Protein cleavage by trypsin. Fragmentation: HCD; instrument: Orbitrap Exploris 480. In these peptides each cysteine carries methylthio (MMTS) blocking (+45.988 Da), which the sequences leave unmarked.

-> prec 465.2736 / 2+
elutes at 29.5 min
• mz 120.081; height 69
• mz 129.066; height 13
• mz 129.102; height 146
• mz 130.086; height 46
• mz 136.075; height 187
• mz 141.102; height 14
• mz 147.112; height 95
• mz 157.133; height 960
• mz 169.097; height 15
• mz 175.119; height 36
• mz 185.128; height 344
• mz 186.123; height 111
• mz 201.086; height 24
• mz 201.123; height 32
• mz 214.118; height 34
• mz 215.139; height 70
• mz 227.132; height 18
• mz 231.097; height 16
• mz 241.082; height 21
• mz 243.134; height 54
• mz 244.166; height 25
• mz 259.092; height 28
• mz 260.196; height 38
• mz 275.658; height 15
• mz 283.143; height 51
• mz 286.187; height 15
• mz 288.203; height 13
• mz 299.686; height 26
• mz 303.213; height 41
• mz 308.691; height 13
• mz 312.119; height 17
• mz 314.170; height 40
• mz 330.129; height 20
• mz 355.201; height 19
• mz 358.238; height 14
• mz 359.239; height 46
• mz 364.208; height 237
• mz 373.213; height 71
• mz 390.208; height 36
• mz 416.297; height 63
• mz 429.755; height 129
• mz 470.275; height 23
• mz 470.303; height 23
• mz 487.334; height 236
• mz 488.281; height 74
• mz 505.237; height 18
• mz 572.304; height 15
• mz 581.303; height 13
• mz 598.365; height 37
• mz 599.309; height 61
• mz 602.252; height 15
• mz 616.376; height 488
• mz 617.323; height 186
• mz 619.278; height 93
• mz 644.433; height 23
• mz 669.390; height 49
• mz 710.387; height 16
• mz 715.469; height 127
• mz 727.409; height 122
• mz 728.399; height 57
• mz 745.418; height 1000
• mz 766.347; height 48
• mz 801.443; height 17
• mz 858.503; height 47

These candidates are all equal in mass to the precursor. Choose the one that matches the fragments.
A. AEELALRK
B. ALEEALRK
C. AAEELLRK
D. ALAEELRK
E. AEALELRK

B

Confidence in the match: very high
Labelled peaks: 129.102 [y1-H2O], 130.086 [y1-NH3], 147.112 [y1], 157.133 [a2], 185.128 [b2], 201.086 [int EA], 215.139 [int LE-CO], 231.097 [int EE-CO], 241.082 [int EE-H2O], 243.134 [int LE], 259.092 [int EE], 286.187 [y2-NH3], 299.686 [y5-H2O 2+], 303.213 [y2], 308.691 [y5 2+], 312.119 [int EEA-H2O], 314.170 [b3], 330.129 [int EEA], 364.208 [y6-H2O 2+], 373.213 [y6 2+], 416.297 [y3], 429.755 [y7 2+], 470.275 [int EALR], 470.303 [y4-NH3], 487.334 [y4], 598.365 [y5-H2O], 616.376 [y5], 727.409 [y6-H2O], 728.399 [y6-NH3], 745.418 [y6], 858.503 [y7]